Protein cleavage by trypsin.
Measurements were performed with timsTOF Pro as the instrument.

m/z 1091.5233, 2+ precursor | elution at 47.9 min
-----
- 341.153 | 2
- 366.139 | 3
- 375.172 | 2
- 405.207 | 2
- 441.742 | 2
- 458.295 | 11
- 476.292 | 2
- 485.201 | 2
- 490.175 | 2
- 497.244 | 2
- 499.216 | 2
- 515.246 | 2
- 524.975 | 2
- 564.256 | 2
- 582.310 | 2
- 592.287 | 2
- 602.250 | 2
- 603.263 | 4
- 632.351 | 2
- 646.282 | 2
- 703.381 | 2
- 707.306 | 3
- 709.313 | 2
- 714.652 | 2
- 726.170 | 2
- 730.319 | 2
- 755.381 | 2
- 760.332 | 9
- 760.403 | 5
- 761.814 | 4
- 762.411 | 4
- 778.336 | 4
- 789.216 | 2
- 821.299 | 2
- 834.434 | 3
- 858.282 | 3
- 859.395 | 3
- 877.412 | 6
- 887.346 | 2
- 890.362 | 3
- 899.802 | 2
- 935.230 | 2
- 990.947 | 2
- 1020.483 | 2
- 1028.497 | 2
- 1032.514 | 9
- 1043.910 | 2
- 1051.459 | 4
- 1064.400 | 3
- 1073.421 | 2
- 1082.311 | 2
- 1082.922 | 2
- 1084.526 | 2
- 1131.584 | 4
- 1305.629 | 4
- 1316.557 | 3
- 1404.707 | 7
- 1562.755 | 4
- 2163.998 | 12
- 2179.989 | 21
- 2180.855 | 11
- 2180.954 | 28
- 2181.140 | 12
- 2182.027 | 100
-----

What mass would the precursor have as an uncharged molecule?
2181.032 Da; that is (m/z − 1.00728) times 2.

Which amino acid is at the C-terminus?
Residue: lysine (K).

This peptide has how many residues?
Peptide length = 21 residues.

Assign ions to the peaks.
458.295,y4
632.351,y5
703.381,y6
760.403,y7
1032.514,y10
1131.584,y11
1305.629,y12
1404.707,y13
1562.755,y15
707.306,b7
778.336,b8
877.412,b9
1051.459,b10
602.250,b6-H2O
760.332,b8-H2O
859.395,b9-H2O
2182.027,p
375.172,int C(pam)TV

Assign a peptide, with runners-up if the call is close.
STC(pam)TVGSAVC(pam)VSGQGAC(pam)PTIK
Est. probability: 99%
Alternative assignments: none

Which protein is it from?
F-box only protein 11 (FBXO11, Q86XK2), residues 381 to 401.

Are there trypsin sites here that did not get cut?
No site was missed.

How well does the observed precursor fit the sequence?
Calculation gives m/z 1091.5187, hence an error of +4.2 ppm.

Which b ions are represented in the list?
b7, b8, b9 and b10.